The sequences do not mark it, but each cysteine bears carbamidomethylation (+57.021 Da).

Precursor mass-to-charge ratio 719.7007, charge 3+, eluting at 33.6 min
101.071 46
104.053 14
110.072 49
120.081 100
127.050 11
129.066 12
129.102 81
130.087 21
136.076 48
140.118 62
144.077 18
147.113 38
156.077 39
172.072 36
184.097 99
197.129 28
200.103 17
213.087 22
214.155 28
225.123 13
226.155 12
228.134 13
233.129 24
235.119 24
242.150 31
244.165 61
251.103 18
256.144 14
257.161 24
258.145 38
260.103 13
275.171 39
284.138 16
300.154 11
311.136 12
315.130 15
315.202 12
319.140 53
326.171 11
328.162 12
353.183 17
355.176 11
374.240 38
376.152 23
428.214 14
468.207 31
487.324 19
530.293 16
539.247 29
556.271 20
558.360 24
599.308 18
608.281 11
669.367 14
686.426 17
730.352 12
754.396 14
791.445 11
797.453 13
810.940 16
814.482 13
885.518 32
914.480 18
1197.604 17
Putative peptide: QIQDAIDMEK[Succinyl]AQQALVQK (confidence 0.99)
Calculated mass: 2156.0783 Da; Precursor mass error: +0.9 ppm; Explained intensity: 44%; Cleavages seen: 10 of 17; Protein match: ATP synthase peripheral stalk subunit b, mitochondrial (Atp5pb, Q9CQQ7); Location: 145-162; Species: Mus musculus; Stretches of unproven order: Q1-I2, Q3-A5, I6-K10
Explained peaks:
101.071 46 a1
104.053 14 immonium M
110.072 49 none
120.081 100 none
127.050 11 none
129.066 12 none
129.102 81 y1-H2O
130.087 21 y1-NH3
136.076 48 none
140.118 62 none
144.077 18 none
147.113 38 y1
156.077 39 none
172.072 36 none
184.097 99 none
197.129 28 none
200.103 17 none
213.087 22 none
214.155 28 a2
225.123 13 b2-NH3
226.155 12 none
228.134 13 none
233.129 24 none
235.119 24 none
242.150 31 b2
244.165 61 y4++
251.103 18 none
256.144 14 none
257.161 24 y2-H2O
258.145 38 y2-NH3
260.103 13 none
275.171 39 y2
284.138 16 none
300.154 11 int(DAI)
311.136 12 none
315.130 15 int(QDA)
315.202 12 none
319.140 53 none
326.171 11 none
328.162 12 int(AQQ)
353.183 17 b3-NH3
355.176 11 none
374.240 38 y3
376.152 23 none
428.214 14 int(K[Succinyl]AQ)
468.207 31 b4-NH3
487.324 19 y4
530.293 16 none
539.247 29 b5-NH3
556.271 20 b5
558.360 24 y5
599.308 18 none
608.281 11 none
669.367 14 none
686.426 17 y6
730.352 12 none
754.396 14 none
791.445 11 none
797.453 13 y7-NH3
810.940 16 none
814.482 13 y7
885.518 32 y8
914.480 18 none
1197.604 17 none

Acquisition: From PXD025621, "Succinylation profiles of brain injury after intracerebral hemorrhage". The sample was prepared from Mus musculus. Experimental condition: strain: C57BL/6; material: brain tissue; treatment: sham (saline injection); time: 3 days after surgery; extract: succinyllysine-enriched peptides. Peptides were generated by digestion with trypsin. Acquisition details: instrument Q Exactive HF, fragmentation HCD.